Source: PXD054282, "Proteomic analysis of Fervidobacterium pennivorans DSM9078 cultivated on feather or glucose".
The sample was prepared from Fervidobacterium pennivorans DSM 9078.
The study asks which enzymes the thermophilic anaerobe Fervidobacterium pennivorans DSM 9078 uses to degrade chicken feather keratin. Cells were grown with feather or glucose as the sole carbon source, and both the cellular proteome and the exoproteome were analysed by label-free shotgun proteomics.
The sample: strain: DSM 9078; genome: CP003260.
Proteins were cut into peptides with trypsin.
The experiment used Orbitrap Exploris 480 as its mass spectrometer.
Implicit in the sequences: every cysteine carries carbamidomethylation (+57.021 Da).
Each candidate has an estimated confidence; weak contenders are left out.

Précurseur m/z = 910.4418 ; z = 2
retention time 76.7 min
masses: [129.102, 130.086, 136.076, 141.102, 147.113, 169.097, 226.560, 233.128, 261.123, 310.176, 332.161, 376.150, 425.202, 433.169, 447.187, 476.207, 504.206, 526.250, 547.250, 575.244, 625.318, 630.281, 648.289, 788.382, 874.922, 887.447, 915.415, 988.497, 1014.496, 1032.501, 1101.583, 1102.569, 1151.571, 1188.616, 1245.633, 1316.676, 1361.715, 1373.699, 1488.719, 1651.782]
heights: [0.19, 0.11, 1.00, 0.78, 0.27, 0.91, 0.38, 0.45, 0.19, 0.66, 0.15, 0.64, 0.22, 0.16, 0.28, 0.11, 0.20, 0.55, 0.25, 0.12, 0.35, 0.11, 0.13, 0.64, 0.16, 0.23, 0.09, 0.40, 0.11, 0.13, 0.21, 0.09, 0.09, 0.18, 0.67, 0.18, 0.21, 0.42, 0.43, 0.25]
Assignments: 147.11 is y1 +K; 310.18 is y2 +Y; 425.20 is y3 +D; 526.25 is y4 +T; 625.32 is y5 +V; 788.38 is y6 +Y; 887.45 is y7 +V; 988.50 is y8 +T; 1101.58 is y9 +L; 1188.62 is y10 +S; 1245.63 is y11 +G; 1316.68 is y12 +A; 1373.70 is y13 +G; 1488.72 is y14 +D; 1651.78 is y15 +Y; 874.92 is y16^2 +P; 169.10 is b2 +AP; 332.16 is b3 +Y; 447.19 is b4 +D; 504.21 is b5 +G; 575.24 is b6 +A; 1032.50 is b11; 129.10 is y1-18; 130.09 is y1-17; 915.42 is b10-18; 1014.50 is b11-18; 141.10 is a2; 547.25 is a6; 233.13 is int(PY-28); 261.12 is int(PY); 376.15 is int(PYD); 433.17 is int(PYDG); 136.08 is Y immonium
Best match: APYDGAGSLTVYVTDYK
How sure: 0.99
Formula: C83H122N18O28 | Precursor error: +0.8 ppm | Matched intensity: 91% | Bond coverage: 16 of 16 | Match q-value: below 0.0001 | Protein's organism: Fervidobacterium pennivorans | Residues the ladder does not order: none